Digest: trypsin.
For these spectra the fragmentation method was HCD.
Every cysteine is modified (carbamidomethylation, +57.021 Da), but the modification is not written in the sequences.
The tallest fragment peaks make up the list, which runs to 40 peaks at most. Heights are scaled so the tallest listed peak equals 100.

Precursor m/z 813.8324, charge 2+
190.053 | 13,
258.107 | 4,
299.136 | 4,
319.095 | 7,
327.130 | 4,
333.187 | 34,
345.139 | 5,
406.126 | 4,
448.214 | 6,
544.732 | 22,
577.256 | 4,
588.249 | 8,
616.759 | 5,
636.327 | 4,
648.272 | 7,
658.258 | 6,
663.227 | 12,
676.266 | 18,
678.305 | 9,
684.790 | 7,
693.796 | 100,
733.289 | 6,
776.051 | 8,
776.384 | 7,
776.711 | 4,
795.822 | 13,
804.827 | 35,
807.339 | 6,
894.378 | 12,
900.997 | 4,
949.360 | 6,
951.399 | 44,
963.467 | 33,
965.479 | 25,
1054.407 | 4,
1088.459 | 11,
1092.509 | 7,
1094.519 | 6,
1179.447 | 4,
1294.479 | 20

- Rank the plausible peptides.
  (-17.03)-QEPGGSHGSETEDTGR [high, 99%]

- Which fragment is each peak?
  693.796 = y14 2+, 951.399 = y9, 804.827 = p-H2O 2+, 333.187 = y3, 544.732 = y10 2+, 1294.479 = b13, 676.266 = b7, 894.378 = y8, 1088.459 = y10, 678.305 = y6, 588.249 = y11 2+, 684.790 = y14-H2O 2+, 648.272 = a7, 448.214 = y4, 733.289 = b8, 658.258 = b7-H2O, 807.339 = y7, 949.360 = b10, 616.759 = y12 2+, 299.136 = int PGGS, 577.256 = y5, 1179.447 = b12

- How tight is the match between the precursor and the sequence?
  That is an error of -3.1 ppm, since the calculated m/z is 813.8350.

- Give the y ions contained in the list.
  y3, y4, y5, y6, y7, y8, y9, y10, y11, y12 and y14.